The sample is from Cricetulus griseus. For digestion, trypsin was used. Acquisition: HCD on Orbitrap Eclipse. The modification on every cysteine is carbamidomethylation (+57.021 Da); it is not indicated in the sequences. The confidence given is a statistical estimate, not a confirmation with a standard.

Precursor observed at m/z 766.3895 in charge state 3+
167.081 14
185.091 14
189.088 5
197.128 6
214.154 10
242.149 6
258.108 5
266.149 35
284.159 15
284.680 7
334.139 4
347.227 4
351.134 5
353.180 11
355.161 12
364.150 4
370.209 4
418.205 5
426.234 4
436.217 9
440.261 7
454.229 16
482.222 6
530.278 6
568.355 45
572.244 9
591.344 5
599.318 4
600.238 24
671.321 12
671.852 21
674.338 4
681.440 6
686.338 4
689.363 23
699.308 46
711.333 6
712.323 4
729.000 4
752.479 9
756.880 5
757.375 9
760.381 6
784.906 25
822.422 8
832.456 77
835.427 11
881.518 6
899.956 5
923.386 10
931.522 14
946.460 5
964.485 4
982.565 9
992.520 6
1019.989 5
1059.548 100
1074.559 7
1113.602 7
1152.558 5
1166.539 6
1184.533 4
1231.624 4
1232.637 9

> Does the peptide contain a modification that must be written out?
None.

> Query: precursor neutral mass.
2296.147 Da; that is (m/z − 1.00728) times 3.

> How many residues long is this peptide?
It contains 21 residues.

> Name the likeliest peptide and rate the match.
QLQEETPSDGVMTEALPPARK
P(correct): 90%

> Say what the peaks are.
214.154: a2, 242.149: b2, 266.149: int. PPA, 284.680: y5 2+, 353.180: b3-NH3, 370.209: b3, 482.222: b4-NH3, 568.355: y5, 681.440: y6, 711.333: b6-H2O, 712.323: b6-NH3, 752.479: y7, 760.381: precursor-H2O 3+, 784.906: y15 2+, 835.427: y16 2+, 881.518: y8, 899.956: y17 2+, 964.485: y18 2+, 982.565: y9, 1019.989: y19-NH3 2+, 1113.602: y10, 1166.539: b11-H2O, 1184.533: b11

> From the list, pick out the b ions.
b2, b3 and b11.

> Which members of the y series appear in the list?
y5, y6, y7, y8, y9, y10, y15, y16, y17 and y18.